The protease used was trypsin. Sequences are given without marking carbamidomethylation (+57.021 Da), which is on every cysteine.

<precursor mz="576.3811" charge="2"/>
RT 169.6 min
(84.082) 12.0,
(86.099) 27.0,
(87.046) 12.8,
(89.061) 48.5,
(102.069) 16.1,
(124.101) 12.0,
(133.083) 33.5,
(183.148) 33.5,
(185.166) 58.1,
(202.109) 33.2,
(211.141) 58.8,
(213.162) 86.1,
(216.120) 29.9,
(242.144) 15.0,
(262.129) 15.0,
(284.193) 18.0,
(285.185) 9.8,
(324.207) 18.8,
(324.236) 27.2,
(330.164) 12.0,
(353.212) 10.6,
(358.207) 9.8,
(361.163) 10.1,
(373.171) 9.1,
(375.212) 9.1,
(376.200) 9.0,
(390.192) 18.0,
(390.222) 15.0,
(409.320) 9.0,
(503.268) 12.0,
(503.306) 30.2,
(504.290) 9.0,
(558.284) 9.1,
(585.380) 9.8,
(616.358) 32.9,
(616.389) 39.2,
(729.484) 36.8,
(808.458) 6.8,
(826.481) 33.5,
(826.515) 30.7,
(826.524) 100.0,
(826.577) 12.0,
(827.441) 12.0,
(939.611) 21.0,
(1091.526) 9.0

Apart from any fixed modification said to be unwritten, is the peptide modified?
Negative.

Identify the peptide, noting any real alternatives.
VLLPLLIGASR
Assignment confidence: very strong

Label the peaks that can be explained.
86.10 = imm L/I; 185.17 = a2; 213.16 = b2; 324.24 = internal LLP; 373.17 = y4-NH3; 390.22 = y4; 503.31 = y5; 616.39 = y6; 729.48 = y7; 826.52 = y8; 939.61 = y9

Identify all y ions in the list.
y4, y5, y6, y7, y8 and y9.